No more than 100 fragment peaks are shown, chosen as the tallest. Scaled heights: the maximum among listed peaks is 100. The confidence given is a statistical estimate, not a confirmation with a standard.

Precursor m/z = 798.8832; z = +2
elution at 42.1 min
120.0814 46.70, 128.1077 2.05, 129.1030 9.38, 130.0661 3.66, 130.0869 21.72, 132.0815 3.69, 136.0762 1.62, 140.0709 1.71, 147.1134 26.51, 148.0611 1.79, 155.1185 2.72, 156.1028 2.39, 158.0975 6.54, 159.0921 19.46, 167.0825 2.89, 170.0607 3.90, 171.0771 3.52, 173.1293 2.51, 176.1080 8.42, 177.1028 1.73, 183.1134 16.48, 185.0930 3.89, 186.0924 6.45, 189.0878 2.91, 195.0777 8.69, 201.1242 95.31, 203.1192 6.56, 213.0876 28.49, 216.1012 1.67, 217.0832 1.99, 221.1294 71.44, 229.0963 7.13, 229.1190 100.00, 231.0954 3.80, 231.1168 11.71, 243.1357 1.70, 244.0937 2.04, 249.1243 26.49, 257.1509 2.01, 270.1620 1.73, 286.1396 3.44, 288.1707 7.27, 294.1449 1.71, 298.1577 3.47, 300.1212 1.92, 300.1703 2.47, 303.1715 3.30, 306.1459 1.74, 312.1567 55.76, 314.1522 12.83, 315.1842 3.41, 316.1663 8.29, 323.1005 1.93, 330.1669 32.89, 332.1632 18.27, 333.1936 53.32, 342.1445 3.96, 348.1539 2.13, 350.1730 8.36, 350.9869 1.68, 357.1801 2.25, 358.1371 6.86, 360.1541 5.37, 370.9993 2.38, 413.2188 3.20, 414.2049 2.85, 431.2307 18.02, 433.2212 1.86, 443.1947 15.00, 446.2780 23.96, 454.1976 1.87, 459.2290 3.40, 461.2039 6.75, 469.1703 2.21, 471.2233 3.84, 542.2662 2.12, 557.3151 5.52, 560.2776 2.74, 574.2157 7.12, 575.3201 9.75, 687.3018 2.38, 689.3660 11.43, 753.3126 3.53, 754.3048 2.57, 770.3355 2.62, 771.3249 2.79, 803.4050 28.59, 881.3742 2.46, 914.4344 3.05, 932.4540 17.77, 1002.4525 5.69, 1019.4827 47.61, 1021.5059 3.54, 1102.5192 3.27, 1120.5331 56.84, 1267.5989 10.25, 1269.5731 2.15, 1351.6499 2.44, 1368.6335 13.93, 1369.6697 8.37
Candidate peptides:
* VETFTSENNELWK [99%]
PTMs: none
Calculated mass: 1595.7468 Da
Explained intensity: 74%
Cleavages seen: 11 of 12
Protein: Cyclic AMP-responsive element-binding protein 3-like protein 1 (CREB3L1, Q96BA8)
Location: 322-334
Precursor neutral mass: 1595.752 Da
Fragment annotation:
229.1190: b2
201.1242: a2
221.1294: internal TF-CO
1120.5331: y9
312.1567: b3-H2O
333.1936: y2
1019.4827: y8
120.0814: F immonium
330.1669: b3
803.4050: y6
147.1134: y1
249.1243: internal TF
446.2780: y3
130.0869: y1-NH3
159.0921: W immonium
332.1632: internal TFT-H2O
932.4540: y7
689.3660: y5
1267.5989: y10
575.3201: y4
129.1030: y1-H2O
350.1730: internal TFT
316.1663: y2-NH3
358.1371: internal ENN
1002.4525: y8-NH3
557.3151: y4-H2O
471.2233: internal NNEL
171.0771: internal TS-H2O
315.1842: y2-H2O
459.2290: b4-H2O
1102.5192: y9-H2O
914.4344: y7-H2O
189.0878: internal TS
560.2776: b5-H2O
300.1703: internal LW
357.1801: internal NEL
244.0937: internal EN
217.0832: internal SE
243.1357: internal EL

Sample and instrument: The sample was obtained from Homo sapiens. Digest: trypsin. Fragmented by HCD.